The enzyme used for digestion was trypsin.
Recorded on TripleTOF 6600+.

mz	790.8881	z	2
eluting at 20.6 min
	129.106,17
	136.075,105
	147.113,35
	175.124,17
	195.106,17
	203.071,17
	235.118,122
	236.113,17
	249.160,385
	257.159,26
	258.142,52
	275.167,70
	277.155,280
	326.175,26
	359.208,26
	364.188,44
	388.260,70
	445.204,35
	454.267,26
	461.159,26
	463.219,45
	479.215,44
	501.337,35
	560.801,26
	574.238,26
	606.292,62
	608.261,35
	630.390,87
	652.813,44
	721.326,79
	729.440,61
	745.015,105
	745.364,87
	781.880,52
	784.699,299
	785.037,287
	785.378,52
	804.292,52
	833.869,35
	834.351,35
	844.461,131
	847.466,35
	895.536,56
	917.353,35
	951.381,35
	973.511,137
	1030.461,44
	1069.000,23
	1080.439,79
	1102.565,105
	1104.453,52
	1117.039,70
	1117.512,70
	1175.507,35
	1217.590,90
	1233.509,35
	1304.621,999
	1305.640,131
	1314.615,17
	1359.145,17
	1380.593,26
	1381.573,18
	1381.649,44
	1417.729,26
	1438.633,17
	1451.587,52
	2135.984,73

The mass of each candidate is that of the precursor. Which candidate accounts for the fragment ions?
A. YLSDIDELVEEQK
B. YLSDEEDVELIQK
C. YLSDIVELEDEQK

Option B.

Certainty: secure
Peak annotations: 1304.621 -> y11+, 249.160 -> a2+, 277.155 -> b2+, 973.511 -> y8+, 844.461 -> y7+, 136.075 -> Y immonium, 1102.565 -> y9+, 1217.590 -> y10+, 630.390 -> y5+, 1080.439 -> b9+, 275.167 -> y2+, 388.260 -> y3+, 729.440 -> y6+, 258.142 -> y2-NH3+, 781.880 -> prec-H2O++, 364.188 -> b3+, 479.215 -> b4+, 652.813 -> y11++, 951.381 -> b8+, 147.113 -> y1+, 501.337 -> y4+, 608.261 -> b5+, 1175.507 -> b10-H2O+, 257.159 -> y2-H2O+, 1417.729 -> y12+